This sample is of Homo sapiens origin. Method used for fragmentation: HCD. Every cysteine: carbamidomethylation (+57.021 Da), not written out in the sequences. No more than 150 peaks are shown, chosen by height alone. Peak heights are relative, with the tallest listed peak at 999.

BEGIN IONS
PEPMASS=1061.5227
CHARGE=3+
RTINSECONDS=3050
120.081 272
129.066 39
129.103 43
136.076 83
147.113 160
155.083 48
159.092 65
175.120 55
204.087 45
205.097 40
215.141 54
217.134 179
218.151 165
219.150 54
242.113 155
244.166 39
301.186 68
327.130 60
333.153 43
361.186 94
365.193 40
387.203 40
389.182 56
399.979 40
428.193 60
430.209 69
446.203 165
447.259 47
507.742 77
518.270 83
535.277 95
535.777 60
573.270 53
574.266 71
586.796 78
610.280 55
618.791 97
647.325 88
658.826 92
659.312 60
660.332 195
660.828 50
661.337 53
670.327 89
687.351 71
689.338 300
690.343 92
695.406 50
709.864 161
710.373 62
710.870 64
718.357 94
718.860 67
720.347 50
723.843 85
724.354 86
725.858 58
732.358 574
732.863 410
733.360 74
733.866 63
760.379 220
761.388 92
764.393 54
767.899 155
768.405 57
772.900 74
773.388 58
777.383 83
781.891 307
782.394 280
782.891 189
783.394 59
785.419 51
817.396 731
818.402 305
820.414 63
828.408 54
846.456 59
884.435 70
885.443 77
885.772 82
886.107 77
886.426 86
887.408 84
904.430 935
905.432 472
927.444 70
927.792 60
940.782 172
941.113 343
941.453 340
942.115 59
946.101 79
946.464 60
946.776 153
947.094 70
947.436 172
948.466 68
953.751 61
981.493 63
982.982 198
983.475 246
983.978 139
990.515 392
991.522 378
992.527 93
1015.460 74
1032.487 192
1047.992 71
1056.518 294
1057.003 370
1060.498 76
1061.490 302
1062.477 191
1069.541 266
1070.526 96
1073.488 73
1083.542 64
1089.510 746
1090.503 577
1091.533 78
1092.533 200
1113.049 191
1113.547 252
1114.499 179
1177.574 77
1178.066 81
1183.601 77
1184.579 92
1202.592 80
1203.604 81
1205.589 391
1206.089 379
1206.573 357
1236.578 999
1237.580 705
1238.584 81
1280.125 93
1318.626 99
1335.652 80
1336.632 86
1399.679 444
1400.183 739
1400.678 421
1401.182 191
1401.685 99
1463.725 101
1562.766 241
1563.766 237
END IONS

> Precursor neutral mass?
3181.546 Da, from (m/z − 1.00728) × 3.

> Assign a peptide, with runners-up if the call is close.
1) [Acetyl]-SVRSGPFGQIFRPDNFVFGQSGAGNNWAK (99%)

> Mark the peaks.
imm(F) (120.081), int GA (129.066), y1-H2O (129.103), y1 (147.113), int GP (155.083), imm(W) (159.092), int FG (205.097), y2 (218.151), int SGP (242.113), int PDN (327.130), int NFV (361.186), b7^2 (387.203), int SGPF (389.182), int PFGQ (430.209), y10-H2O^2 (507.742), y4 (518.270), int PDNFV (573.270), y12-NH3^2 (610.280), y12^2 (618.791), y6 (689.338), y6 iso1 (690.343), y7 (760.379), y7 iso1 (761.388), b7 (773.388), y8 (817.396), y8 iso1 (818.402), y9-H2O (886.426), y9-NH3 (887.408), y9 (904.430), y9 iso1 (905.432), y18^2 (982.982), y18^2 iso1 (983.475), y18^2 iso2 (983.978), y10-NH3 (1015.460), y10 (1032.487), y19-NH3^2 (1047.992), y19^2 (1056.518), y11 (1089.510), y20^2 (1113.049), y20^2 iso1 (1113.547), b21^2 (1183.601), y22^2 (1205.589), y22^2 iso1 (1206.089), y12 (1236.578), y12 iso1 (1237.580), y12 iso2 (1238.584), y13-NH3 (1318.626), y13 (1335.652), y26^2 (1399.679), y26^2 iso1 (1400.183), y26^2 iso2 (1400.678), y26^2 iso3 (1401.182)

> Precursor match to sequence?
The calculated m/z comes out at 1061.5233, for an error of -0.6 ppm.